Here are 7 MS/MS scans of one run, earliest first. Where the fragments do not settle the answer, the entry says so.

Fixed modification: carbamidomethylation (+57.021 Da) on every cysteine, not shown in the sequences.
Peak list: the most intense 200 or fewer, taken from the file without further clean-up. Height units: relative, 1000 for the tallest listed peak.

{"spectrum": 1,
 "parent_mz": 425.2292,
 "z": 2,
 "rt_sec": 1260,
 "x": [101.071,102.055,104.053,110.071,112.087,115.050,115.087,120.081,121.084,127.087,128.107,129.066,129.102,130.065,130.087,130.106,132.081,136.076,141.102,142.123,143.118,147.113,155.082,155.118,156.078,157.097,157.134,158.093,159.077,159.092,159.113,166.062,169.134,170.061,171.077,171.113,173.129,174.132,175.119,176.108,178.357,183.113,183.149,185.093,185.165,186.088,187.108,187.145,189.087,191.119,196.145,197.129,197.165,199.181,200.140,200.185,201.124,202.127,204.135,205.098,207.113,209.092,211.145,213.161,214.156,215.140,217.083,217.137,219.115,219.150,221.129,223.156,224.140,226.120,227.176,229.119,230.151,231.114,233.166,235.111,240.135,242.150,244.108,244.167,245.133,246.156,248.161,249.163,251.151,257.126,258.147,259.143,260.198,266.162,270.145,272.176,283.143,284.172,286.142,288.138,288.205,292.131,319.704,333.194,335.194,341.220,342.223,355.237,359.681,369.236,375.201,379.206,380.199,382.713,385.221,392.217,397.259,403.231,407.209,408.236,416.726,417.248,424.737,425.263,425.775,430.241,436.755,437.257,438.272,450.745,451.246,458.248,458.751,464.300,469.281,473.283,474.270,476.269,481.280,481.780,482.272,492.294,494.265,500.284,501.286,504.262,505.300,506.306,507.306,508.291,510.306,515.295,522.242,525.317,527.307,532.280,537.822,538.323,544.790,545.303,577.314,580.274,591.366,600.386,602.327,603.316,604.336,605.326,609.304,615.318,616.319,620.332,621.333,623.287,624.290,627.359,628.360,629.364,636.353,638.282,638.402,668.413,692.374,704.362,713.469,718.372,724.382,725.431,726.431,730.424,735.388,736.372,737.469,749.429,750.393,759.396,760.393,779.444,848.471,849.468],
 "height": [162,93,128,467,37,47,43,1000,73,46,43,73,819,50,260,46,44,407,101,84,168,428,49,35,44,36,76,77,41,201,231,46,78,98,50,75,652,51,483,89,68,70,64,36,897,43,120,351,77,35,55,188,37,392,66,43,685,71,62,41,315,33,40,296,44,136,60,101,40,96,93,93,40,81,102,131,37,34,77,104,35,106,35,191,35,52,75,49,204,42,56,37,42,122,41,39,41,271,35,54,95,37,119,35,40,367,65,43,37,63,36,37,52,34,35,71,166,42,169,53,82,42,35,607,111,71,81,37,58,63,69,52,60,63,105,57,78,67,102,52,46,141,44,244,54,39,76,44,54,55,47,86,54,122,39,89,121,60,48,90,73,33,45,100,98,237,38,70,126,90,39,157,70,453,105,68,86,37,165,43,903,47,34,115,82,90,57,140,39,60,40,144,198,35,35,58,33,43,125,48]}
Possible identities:
- ILTDMTR (likely, 80%)
- another sequence or form (unlikely, 20%)
Matched peaks:
175.119	y1
407.209	y3
522.242	y4
623.287	y5
736.372	y6
227.176	b2
158.093	y1-NH3
259.143	y2-NH3
718.372	y6-H2O
359.681	y6-H2O++
199.181	a2
104.053	imm M
112.087	imm R-NH3
200.185	a2 isotope
624.290	y5 isotope
Likely co-fragmented peptide: IVLQLHK, 2+, precursor 425.78. Ions: y1 147.113, b2 213.161, y2 284.172, y3 397.259, y4 525.317, y5 638.402, y6 737.469

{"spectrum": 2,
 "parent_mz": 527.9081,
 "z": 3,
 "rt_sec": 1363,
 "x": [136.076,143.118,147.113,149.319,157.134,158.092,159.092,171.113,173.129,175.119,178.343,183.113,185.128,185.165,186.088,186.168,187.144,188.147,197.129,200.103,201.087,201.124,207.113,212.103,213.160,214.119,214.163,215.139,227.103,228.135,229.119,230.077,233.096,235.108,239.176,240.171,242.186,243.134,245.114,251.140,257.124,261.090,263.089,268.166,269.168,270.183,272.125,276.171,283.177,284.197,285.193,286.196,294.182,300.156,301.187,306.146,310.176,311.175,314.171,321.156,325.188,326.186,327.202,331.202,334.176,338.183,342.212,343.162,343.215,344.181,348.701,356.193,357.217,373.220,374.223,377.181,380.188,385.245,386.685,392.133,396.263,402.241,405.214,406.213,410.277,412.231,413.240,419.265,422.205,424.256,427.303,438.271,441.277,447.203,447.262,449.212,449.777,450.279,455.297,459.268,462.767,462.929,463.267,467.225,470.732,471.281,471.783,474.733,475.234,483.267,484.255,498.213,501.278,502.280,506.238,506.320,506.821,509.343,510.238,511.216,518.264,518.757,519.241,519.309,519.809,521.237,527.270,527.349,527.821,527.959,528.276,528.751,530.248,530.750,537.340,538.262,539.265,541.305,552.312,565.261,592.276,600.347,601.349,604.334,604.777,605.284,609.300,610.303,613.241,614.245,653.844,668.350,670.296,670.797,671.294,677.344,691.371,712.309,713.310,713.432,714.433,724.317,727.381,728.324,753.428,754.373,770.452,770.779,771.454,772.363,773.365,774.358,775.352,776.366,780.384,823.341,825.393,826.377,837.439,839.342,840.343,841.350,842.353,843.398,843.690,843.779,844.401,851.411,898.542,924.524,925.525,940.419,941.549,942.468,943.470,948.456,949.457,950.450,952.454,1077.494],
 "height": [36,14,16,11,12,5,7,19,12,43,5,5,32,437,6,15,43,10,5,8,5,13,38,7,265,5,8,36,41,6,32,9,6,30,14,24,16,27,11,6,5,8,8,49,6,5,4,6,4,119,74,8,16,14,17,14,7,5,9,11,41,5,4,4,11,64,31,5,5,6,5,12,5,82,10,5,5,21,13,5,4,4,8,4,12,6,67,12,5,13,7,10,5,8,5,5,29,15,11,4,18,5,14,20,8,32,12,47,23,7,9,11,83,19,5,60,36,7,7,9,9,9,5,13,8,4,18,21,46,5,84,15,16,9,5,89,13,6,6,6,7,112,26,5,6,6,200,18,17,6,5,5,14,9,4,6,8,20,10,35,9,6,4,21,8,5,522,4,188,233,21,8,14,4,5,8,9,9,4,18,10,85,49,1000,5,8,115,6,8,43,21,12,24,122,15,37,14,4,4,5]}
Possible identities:
- LEMMEPCSSVKDR (probable, 90%)
Matched peaks:
175.119	y1
691.371	y6
851.411	y7
948.456	y8
474.733	y8++
1077.494	y9
604.777	y10++
670.296	y11++
243.134	b2
158.092	y1-NH3
530.248	y9-H2O++
215.139	a2
475.234	y8++ isotope
530.750	y9-H2O++ isotope
605.284	y10++ isotope
670.797	y11++ isotope
671.294	y11++ 2nd isotope
949.457	y8 isotope
Likely co-fragmented peptide: IVAYAAEYR, 2+, precursor 528.28. Ions: b2 213.160, b3 284.197, y2 338.183, b4 447.262, y3 467.225, y4 538.262, y5 609.300, y6 772.363, y7 843.398, y8 942.468

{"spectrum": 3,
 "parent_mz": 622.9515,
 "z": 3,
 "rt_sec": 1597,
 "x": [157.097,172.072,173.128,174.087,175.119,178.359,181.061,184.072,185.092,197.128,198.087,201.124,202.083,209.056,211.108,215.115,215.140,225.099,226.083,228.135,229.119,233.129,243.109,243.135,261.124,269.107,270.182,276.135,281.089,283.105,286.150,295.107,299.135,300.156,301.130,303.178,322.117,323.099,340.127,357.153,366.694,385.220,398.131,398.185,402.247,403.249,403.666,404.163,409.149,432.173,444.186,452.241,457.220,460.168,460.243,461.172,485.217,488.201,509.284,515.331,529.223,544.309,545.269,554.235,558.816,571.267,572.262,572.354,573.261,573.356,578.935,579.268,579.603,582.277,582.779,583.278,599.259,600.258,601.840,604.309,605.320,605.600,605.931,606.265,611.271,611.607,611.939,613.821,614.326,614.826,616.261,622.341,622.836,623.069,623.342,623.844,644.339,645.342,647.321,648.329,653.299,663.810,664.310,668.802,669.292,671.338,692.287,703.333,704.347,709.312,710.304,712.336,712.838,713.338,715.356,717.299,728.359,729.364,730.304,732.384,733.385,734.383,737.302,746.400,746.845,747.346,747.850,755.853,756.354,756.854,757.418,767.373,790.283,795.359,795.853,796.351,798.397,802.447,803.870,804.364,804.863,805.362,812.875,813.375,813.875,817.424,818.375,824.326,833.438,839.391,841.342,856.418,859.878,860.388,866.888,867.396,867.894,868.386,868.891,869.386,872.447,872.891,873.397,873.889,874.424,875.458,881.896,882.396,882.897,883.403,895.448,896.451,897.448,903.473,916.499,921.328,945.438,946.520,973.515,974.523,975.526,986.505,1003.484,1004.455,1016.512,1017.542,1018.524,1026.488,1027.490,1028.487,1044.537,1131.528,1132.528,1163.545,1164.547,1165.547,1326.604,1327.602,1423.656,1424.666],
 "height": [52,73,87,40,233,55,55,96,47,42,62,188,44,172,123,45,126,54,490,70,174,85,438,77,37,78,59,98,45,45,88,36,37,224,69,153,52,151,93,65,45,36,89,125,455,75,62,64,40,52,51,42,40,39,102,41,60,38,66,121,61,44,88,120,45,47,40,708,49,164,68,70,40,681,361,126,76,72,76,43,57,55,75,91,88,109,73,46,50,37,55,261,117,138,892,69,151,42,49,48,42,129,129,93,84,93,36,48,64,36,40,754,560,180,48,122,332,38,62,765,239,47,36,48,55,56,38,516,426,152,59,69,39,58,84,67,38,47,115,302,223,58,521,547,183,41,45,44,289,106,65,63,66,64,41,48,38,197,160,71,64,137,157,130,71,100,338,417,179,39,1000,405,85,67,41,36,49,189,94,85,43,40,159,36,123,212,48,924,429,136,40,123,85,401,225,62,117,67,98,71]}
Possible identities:
- NQNSPYHMYCGIVQR (confident, 99%)
Matched peaks:
175.119	y1
303.178	y2
402.247	y3
515.331	y4
572.354	y5
732.384	y6
366.694	y6++
895.448	y7
1026.488	y8
1163.545	y9
582.277	y9++
1326.604	y10
663.810	y10++
1423.656	y11
712.336	y11++
755.853	y12++
812.875	y13++
243.109	b2
357.153	b3
444.186	b4
286.150	y2-NH3
385.220	y3-NH3
715.356	y6-NH3
746.845	y12-H2O++
803.870	y13-H2O++
804.364	y13-NH3++
868.386	y14-NH3++
225.099	b2-H2O
226.083	b2-NH3
340.127	b3-NH3
215.115	a2
157.097	int(SP-CO)
174.087	int(NS-CO)
184.072	int(NS-H2O)
185.092	int(SP)
202.083	int(NS)
228.135	int(VQ)
233.129	int(PY-CO)
261.124	int(PY)
269.107	int(HM)
270.182	int(GIV)
299.135	int(NSP)
301.130	int(YH)
398.185	int(PYH)
432.173	int(YHM)
485.217	int(SPYH)
529.223	int(PYHM)
692.287	int(PYHMY)
403.249	y3 isotope
573.356	y5 isotope
582.779	y9++ isotope
583.278	y9++ 2nd isotope
664.310	y10++ isotope
712.838	y11++ isotope
713.338	y11++ 2nd isotope
733.385	y6 isotope
734.383	y6 2nd isotope
747.346	y12-H2O++ isotope
747.850	y12-H2O++ 2nd isotope
756.354	y12++ isotope
756.854	y12++ 2nd isotope
804.863	y13-NH3++ isotope
805.362	y13-NH3++ 2nd isotope
813.375	y13++ isotope
813.875	y13++ 2nd isotope
868.891	y14-NH3++ isotope
869.386	y14-NH3++ 2nd isotope
896.451	y7 isotope
897.448	y7 2nd isotope
1027.490	y8 isotope
1028.487	y8 2nd isotope
1164.547	y9 isotope
1165.547	y9 2nd isotope
1327.602	y10 isotope
1424.666	y11 isotope
Likely co-fragmented peptide: IDGSDIVSEGPR, 2+, precursor 622.81. Ions: b2 229.119, b5 488.201, y5 545.269, y6 644.339, y7 757.418, y8 872.447, y11 1131.528

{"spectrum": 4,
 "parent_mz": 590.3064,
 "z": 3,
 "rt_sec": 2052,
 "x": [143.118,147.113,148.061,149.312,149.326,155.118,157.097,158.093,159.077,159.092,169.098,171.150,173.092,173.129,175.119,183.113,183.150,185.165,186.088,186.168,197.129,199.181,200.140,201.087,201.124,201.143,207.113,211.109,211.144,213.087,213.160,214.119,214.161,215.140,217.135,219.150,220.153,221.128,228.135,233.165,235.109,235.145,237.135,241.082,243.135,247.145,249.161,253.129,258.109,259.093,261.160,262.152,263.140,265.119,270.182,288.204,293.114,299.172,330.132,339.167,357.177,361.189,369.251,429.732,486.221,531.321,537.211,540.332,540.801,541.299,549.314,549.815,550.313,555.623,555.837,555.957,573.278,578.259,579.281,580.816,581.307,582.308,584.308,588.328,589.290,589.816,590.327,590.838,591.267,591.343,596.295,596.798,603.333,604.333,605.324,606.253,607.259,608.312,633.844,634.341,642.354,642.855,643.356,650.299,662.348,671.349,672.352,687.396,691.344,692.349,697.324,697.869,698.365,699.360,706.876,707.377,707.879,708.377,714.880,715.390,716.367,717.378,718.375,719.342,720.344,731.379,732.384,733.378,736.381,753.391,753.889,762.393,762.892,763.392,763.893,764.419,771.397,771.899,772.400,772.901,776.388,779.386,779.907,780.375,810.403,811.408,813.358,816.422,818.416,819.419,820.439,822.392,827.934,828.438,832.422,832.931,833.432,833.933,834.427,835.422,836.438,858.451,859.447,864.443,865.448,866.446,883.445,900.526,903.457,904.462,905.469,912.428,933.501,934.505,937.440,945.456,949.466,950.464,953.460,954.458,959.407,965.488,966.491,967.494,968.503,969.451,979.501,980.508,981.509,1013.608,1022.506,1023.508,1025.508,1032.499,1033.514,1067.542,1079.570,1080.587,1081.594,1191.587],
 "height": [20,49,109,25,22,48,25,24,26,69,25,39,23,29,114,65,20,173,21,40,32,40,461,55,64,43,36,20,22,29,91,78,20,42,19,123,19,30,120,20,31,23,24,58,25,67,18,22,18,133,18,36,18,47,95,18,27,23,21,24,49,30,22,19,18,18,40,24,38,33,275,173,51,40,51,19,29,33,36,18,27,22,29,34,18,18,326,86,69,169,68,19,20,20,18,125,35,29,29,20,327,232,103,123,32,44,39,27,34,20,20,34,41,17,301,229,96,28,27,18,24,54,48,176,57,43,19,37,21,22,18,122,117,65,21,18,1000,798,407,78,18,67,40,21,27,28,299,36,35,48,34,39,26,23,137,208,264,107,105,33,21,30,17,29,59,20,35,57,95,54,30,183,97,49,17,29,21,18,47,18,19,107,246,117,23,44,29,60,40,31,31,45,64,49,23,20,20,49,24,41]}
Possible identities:
- NIEEWPLRGGANGSLR (probable, 90%)
Matched peaks:
175.119	y1
288.204	y2
731.379	y8
549.314	y11++
642.354	y12++
706.876	y13++
771.397	y14++
827.934	y15++
228.135	b2
357.177	b3
486.221	b4
158.093	y1-NH3
1080.587	y11-NH3
540.801	y11-NH3++
633.844	y12-NH3++
697.869	y13-H2O++
698.365	y13-NH3++
762.393	y14-H2O++
819.419	y15-NH3++
211.109	b2-NH3
339.167	b3-H2O
200.140	a2
584.308	precursor-H2O+++
186.088	int(GGA)
159.092	imm W
201.143	a2 isotope
541.299	y11-NH3++ isotope
549.815	y11++ isotope
550.313	y11++ 2nd isotope
634.341	y12-NH3++ isotope
642.855	y12++ isotope
643.356	y12++ 2nd isotope
707.377	y13++ isotope
707.879	y13++ 2nd isotope
708.377	y13++ 3rd isotope
732.384	y8 isotope
762.892	y14-H2O++ isotope
763.392	y14-H2O++ 2nd isotope
763.893	y14-H2O++ 3rd isotope
771.899	y14++ isotope
772.400	y14++ 2nd isotope
772.901	y14++ 3rd isotope
828.438	y15++ isotope
1081.594	y11-NH3 isotope
Likely co-fragmented peptide: YETGEPDYEVYLHR, 3+, precursor 590.94. Ions: b2 293.114, y4 588.328, y5 687.396, y7 979.501, y9 1191.587

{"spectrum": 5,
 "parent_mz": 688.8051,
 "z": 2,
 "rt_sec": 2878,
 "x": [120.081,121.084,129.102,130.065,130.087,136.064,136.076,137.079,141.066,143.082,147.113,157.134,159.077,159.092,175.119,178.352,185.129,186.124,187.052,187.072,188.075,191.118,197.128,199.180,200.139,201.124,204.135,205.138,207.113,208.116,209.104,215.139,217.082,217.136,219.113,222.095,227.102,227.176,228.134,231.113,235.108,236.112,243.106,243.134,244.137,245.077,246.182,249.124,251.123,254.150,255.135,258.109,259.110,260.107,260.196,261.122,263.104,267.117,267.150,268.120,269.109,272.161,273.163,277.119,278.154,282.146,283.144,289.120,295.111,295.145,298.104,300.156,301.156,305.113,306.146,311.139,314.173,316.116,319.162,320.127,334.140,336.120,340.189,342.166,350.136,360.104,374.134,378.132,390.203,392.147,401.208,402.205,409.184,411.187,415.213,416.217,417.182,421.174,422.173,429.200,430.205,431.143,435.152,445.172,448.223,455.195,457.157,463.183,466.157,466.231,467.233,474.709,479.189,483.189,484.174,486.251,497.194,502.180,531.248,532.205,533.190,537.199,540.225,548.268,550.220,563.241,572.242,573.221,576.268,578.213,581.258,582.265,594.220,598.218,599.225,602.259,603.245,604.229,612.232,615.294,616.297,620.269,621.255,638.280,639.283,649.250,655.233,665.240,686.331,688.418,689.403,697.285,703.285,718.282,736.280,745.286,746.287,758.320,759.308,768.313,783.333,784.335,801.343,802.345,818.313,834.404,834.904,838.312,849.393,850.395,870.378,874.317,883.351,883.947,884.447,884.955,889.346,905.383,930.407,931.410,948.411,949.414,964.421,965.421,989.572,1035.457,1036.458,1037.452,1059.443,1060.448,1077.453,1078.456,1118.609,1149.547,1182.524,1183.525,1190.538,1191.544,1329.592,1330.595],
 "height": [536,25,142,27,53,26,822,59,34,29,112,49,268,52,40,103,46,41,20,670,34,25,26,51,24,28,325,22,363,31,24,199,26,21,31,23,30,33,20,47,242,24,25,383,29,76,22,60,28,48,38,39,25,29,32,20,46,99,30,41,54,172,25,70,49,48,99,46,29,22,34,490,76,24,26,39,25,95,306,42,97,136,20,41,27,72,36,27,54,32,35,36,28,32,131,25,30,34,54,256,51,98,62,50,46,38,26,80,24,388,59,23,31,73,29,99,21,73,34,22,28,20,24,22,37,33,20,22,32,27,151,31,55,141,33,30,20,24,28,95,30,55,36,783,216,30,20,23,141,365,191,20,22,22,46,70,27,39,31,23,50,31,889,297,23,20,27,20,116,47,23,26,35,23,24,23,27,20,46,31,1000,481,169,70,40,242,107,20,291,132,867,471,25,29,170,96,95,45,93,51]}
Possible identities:
- DAIEFYGDFDGK (confident, 99%)
Matched peaks:
147.113	y1
204.135	y2
319.162	y3
466.231	y4
581.258	y5
638.280	y6
801.343	y7
948.411	y8
474.709	y8++
1077.453	y9
1190.538	y10
187.072	b2
300.156	b3
429.200	b4
576.268	b5
129.102	y1-H2O
130.087	y1-NH3
186.124	y2-H2O
448.223	y4-H2O
620.269	y6-H2O
621.255	y6-NH3
783.333	y7-H2O
930.407	y8-H2O
1059.443	y9-H2O
282.146	b3-H2O
411.187	b4-H2O
159.077	a2
272.161	a3
157.134	int(AI-CO)
185.129	int(AI)
215.139	int(IE-CO)
243.134	int(IE)
249.124	int(EF-CO)
259.110	int(EF-H2O)
263.104	int(DF)
277.119	int(EF)
283.144	int(FY-CO)
311.139	int(FY)
314.173	int(AIE)
320.127	int(GDF)
336.120	int(YGD)
378.132	int(DFD)
390.203	int(IEF)
435.152	int(GDFD)
483.189	int(FYGD)
120.081	imm F
136.076	imm Y
121.084	imm F isotope
137.079	imm Y isotope
188.075	b2 isotope
205.138	y2 isotope
244.137	int(IE) isotope
273.163	a3 isotope
430.205	b4 isotope
467.233	y4 isotope
582.265	y5 isotope
639.283	y6 isotope
784.335	y7-H2O isotope
802.345	y7 isotope
931.410	y8-H2O isotope
949.414	y8 isotope
1060.448	y9-H2O isotope
1078.456	y9 isotope
1191.544	y10 isotope
Likely co-fragmented peptide: YAADEDAFFADYAEAHMK, 3+, precursor 688.96. Ions: b2 235.108, y2 278.154, b3 306.146, y3 415.213, b4 421.174, y4 486.251, y5 615.294, b6 665.240, y6 686.331, b7 736.280, y7 849.393, b8 883.351, y8 964.421, y9 1035.457, y10 1182.524, y11 1329.592

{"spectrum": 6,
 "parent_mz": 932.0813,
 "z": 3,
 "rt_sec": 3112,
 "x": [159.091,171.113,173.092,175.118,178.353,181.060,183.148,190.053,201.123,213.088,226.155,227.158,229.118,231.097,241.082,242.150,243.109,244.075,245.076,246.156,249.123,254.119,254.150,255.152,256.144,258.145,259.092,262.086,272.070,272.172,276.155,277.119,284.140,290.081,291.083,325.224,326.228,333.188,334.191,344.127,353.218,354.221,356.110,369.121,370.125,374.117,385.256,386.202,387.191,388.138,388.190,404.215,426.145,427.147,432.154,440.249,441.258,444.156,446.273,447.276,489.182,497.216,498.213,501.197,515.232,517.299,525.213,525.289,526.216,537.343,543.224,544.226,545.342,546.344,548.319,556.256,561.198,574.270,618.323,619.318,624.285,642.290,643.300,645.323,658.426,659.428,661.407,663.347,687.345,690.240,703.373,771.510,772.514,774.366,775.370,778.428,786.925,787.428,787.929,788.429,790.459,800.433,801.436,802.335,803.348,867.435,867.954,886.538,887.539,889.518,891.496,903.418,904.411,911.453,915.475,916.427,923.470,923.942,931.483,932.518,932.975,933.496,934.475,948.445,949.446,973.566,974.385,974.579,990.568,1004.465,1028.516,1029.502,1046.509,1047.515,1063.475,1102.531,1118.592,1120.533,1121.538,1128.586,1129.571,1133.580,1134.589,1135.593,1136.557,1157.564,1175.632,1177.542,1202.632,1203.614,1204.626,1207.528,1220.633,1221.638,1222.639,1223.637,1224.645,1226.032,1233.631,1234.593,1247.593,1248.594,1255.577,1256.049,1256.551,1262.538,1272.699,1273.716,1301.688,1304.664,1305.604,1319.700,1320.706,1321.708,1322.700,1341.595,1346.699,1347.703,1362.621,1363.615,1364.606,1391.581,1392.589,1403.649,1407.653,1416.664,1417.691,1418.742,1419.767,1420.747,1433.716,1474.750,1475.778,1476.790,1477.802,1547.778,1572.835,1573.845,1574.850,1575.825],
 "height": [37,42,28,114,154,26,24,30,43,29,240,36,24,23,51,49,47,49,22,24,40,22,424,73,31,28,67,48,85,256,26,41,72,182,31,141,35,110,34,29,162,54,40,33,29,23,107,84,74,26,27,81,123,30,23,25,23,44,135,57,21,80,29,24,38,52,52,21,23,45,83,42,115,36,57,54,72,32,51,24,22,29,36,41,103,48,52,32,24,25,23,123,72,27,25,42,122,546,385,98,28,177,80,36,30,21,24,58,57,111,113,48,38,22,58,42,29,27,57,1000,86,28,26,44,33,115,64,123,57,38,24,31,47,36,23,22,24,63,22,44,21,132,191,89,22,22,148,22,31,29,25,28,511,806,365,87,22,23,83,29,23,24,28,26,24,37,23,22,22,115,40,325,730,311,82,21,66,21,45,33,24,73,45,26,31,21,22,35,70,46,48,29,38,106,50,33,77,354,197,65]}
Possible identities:
- KNSSVEEETEEEVEEDMPWIQEK (probable, 90%)
Matched peaks:
276.155	y2
404.215	y3
517.299	y4
703.373	y5
800.433	y6
1046.509	y8
1403.649	y11
645.323	b6
774.366	b7
903.418	b8
1004.465	b9
1262.538	b11
1391.581	b12
258.145	y2-H2O
386.202	y3-H2O
387.191	y3-NH3
515.232	y8-NH3++
159.091	imm W
775.370	b7 isotope
801.436	y6 isotope
1047.515	y8 isotope
1392.589	b12 isotope
Likely co-fragmented peptide: ECPGVVSCSDILVLSAR, 2+, precursor 931.46. Ions: y1 175.118, y2 246.156, b2 290.081, y3 333.188, b4 444.156, y4 446.273, b5 543.224, y5 545.342, b6 642.290, y6 658.426, y7 771.510, y8 886.538, y9 973.566, y11 1220.633, y12 1319.700

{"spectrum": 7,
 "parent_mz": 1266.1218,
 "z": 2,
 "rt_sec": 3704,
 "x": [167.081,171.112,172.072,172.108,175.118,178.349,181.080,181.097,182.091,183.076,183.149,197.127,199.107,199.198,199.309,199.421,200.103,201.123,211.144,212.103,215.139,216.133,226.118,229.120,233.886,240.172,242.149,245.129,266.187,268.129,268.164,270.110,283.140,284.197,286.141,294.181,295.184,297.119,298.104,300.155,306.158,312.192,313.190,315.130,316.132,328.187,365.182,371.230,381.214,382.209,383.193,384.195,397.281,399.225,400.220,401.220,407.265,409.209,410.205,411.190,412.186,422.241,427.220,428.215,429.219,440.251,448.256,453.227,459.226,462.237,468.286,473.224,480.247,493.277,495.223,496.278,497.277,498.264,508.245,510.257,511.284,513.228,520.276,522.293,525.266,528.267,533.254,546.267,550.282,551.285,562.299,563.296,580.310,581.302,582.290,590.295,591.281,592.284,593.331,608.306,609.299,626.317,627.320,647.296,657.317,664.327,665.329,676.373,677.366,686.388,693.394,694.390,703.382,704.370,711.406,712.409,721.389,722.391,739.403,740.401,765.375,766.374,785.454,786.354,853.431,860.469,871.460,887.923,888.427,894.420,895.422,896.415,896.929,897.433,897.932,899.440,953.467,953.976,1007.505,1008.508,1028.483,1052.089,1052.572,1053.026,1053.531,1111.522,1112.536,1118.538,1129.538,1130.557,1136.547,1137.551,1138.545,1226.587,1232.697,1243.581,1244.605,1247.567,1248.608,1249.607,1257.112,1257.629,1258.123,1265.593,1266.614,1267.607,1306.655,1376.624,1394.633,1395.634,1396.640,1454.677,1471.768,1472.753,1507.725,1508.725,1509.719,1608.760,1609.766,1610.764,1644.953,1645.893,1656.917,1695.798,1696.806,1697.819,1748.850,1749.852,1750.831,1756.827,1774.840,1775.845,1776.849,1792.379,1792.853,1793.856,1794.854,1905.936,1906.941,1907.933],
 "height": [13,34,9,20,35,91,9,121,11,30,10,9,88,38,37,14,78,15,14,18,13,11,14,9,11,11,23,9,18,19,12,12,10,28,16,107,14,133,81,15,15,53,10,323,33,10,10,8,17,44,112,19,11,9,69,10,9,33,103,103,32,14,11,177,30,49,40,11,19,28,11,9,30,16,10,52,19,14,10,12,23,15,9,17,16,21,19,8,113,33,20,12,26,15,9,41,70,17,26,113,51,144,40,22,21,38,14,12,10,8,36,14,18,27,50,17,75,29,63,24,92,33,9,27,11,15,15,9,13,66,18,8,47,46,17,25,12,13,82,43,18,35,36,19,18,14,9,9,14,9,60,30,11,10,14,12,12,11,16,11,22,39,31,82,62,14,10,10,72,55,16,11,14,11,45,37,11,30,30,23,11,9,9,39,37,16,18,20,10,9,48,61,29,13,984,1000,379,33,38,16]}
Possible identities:
- QADLPTIPSTLEEELETNPFMR (confident, 99%)
Matched peaks:
175.118	y1
306.158	y2
453.227	y3
550.282	y4
664.327	y5
765.375	y6
894.420	y7
1007.505	y8
1136.547	y9
1394.633	y11
1507.725	y12
1608.760	y13
1695.798	y14
1792.853	y15
896.929	y15++
1905.936	y16
953.467	y16++
200.103	b2
315.130	b3
428.215	b4
525.266	b5
626.317	b6
739.403	b7
533.254	y4-NH3
647.296	y5-NH3
1118.538	y9-H2O
1247.567	y10-H2O
1376.624	y11-H2O
1774.840	y15-H2O
887.923	y15-H2O++
182.091	b2-H2O
183.076	b2-NH3
297.119	b3-H2O
298.104	b3-NH3
410.205	b4-H2O
411.190	b4-NH3
508.245	b5-NH3
608.306	b6-H2O
721.389	b7-H2O
1748.850	b16-H2O
172.108	a2
400.220	a4
497.277	a5
711.406	a7
1257.112	precursor-H2O++
171.112	int(PT-CO)
181.097	int(PT-H2O)
183.149	int(LP-CO)
197.127	int(TI-H2O)
199.107	int(PT)
201.123	int(DL-CO)
211.144	int(LP)
212.103	int(NP)
215.139	int(TI)
229.120	int(DL)
245.129	int(PF)
268.129	int(PST-H2O)
286.141	int(PST)
294.181	int(LPT-H2O)
300.155	int(ADL)
312.192	int(LPT)
399.225	int(TIPS)
427.220	int(DLPT)
473.224	int(TLEE)
496.278	int(PTIPS)
528.267	int(PSTLE)
657.317	int(PSTLEE)
295.184	int(LPT-H2O) isotope
316.132	b3 isotope
401.220	a4 isotope
429.219	b4 isotope
551.285	y4 isotope
627.320	b6 isotope
665.329	y5 isotope
712.409	a7 isotope
722.391	b7-H2O isotope
740.401	b7 isotope
766.374	y6 isotope
888.427	y15-H2O++ isotope
895.422	y7 isotope
897.433	y15++ isotope
897.932	y15++ 2nd isotope
953.976	y16++ isotope
1008.508	y8 isotope
1137.551	y9 isotope
1138.545	y9 2nd isotope
1395.634	y11 isotope
1396.640	y11 2nd isotope
1508.725	y12 isotope
1509.719	y12 2nd isotope
1609.766	y13 isotope
1610.764	y13 2nd isotope
1696.806	y14 isotope
1697.819	y14 2nd isotope
1749.852	b16-H2O isotope
1775.845	y15-H2O isotope
1776.849	y15-H2O 2nd isotope
1793.856	y15 isotope
1794.854	y15 2nd isotope
1906.941	y16 isotope
1907.933	y16 2nd isotope

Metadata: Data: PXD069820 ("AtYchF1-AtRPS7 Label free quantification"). Derived from Arabidopsis thaliana. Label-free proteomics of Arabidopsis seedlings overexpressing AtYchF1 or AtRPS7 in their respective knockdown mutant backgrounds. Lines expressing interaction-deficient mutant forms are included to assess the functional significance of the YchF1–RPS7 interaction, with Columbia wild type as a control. The sample: material: whole seedlings; time: 11 days old. Protein cleavage by trypsin. Fragmentation by HCD; spectra measured on Orbitrap Fusion Lumos.